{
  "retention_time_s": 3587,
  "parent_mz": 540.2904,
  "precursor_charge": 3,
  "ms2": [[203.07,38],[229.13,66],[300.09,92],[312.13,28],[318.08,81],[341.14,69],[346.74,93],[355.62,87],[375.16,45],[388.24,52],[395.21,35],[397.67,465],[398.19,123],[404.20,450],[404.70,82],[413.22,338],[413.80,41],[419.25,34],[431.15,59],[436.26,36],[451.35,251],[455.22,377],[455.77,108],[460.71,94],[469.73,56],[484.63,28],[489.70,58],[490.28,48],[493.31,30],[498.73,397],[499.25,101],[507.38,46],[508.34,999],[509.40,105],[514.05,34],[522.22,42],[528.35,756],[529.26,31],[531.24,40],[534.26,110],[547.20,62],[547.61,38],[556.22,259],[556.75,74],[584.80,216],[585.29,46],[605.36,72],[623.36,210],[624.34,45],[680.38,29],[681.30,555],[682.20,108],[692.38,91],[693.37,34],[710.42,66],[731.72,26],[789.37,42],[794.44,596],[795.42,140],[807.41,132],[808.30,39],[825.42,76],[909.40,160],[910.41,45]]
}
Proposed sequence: [TMTpro]-NDFIDSDGK[TMTpro]
Match confidence: 99%
Not ruled out: none found
Mods: a TMTpro tag on the N-terminus and a TMTpro tag on K9 | Formula: C58[13C]14H113N13[15N]4O24 | Bonds covered: 8 of 8 | From protein: SD-repeat containing protein B domain-containing protein (KY5_0206c, A0A291Q152) | Precursor neutral mass: 1617.849 Da
Ions assigned: 312.13 [y_3++], 346.74 [y_4-H2O++], 355.62 [y_4++], 397.67 [b_4++], 404.20 [y_5-H2O++], 413.22 [y_5++], 419.25 [b_1+], 451.35 [y_1+], 455.22 [b_5++], 460.71 [y_6-H2O++], 469.73 [y_6++], 498.73 [b_6++], 508.34 [y_2+], 509.40 [y_2+ iso1], 534.26 [b_2+], 556.22 [b_7++], 584.80 [b_8++], 605.36 [y_3-H2O+], 623.36 [y_3+], 624.34 [y_3+ iso1], 681.30 [b_3+], 682.20 [b_3+ iso1], 692.38 [y_4-H2O+], 710.42 [y_4+], 794.44 [b_4+], 795.42 [b_4+ iso1], 807.41 [y_5-H2O+], 808.30 [y_5-H2O+ iso1], 825.42 [y_5+], 909.40 [b_5+], 910.41 [b_5+ iso1]

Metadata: Species sampled: Streptomyces formicae. Conditions of this sample: material: whole-cell biomass; medium: SFM agar; time: 5 days growth. The protease used was trypsin. Instrument used: Orbitrap Eclipse. Fragmentation used: CID. MS2 resolution: low (0.5 m/z tolerance).